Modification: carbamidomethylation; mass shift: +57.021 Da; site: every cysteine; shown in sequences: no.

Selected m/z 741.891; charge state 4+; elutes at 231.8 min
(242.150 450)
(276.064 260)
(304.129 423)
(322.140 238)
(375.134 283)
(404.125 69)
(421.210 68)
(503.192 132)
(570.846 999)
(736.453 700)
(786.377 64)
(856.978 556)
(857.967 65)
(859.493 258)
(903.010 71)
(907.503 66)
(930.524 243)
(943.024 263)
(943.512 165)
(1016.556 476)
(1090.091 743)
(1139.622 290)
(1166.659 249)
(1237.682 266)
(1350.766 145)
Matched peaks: {"y9+": 859.49, "y10+": 930.52, "y18++": 856.98, "y19++": 907.50, "y20++": 943.02, "y21++": 1016.56, "y22++": 1090.09, "y23++": 1139.62, "b3+": 242.15, "b8+": 786.38, "internal CD": 276.06, "internal CDV": 375.13, "internal GACD": 404.13}
Rank 1: ALGACDVVFFATPHGVAHALAGELLAAGTK
Certainty: 90%
PTMs: only the fixed ones
Chemical formula: C134H210N36O38S
Matched intensity: 53%
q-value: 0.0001
Source protein: N-acetyl-gamma-glutamyl-phosphate reductase 1 (argC1, Q88QQ6)
Taxon: Pseudomonas putida
Measured neutral mass: 2963.535 Da
Order not fixed by the main ion series: A1-G3, A4-V7, P13-L20, G22-K30
Further peaks fit a co-eluting peptide: SSFVLNQVLASTELPLTHLR, 3+, precursor 742.41. Ions: b3+ 322.14, b4+ 421.21, y6+ 736.45, y10+ 1166.66

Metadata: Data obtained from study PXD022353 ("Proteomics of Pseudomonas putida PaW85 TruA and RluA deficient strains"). Sample species: Pseudomonas putida KT2440. Experimental condition: strain: PaW85 (KT2440 isogenic); material: whole cells; genotype: truA deletion; medium: M9 glucose + casamino acids; time: mid-log phase. Proteins were proteolysed with trypsin. MS/MS acquired on LTQ Orbitrap XL.